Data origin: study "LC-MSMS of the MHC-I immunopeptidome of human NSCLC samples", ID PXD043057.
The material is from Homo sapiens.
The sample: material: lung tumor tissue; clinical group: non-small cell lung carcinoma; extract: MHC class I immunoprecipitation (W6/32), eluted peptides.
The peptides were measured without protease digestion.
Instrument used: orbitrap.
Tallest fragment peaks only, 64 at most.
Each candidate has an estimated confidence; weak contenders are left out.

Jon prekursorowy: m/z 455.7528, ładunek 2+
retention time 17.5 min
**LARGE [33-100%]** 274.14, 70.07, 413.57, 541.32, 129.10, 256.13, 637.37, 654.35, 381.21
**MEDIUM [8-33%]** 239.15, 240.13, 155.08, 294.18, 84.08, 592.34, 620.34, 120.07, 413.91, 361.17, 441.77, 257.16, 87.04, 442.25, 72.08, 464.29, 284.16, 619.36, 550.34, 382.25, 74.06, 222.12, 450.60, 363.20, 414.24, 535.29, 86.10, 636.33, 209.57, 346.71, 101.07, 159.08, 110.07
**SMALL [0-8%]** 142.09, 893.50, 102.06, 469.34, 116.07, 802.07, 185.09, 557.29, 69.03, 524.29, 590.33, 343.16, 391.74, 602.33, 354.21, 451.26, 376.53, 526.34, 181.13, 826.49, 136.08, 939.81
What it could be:
- KQPPVSPGT (prob. 0.99)
Modifications: none; Elemental formula: C40H67N11O13; Calculated monoisotopic mass: 909.4920 Da; Mass error: -1.0 ppm; Share of listed intensity explained: 61%; Cleavages seen: 6 of 8; From protein: High mobility group protein HMG-I/HMG-Y (HMGA1, P17096); Location: 31-39; Organism: Homo sapiens; Observed mass: 909.491 Da; Stretches of unproven order: K1-Q2, P7-G8
Ion assignments:
y3: 274.14
imm(P): 70.07
y3-H2O: 256.13
b6: 637.37
y7: 654.35
internal-PPVS: 381.21
b2-H2O: 239.15
b2-NH3: 240.13
internal-PG: 155.08
internal-PPV: 294.18
imm(K-NH3): 84.08
b6-NH3: 620.34
y1: 120.07
y4: 361.17
b2: 257.16
imm(V): 72.08
internal-PVS: 284.16
b6-H2O: 619.36
b5: 550.34
imm(T): 74.06
internal-PPVSPG: 535.29
y7-H2O: 636.33
imm(Q): 101.07
y2-H2O: 159.08
y1-H2O: 102.06
internal-SP: 185.09
y6: 557.29
y4-H2O: 343.16
b3: 354.21
b4: 451.26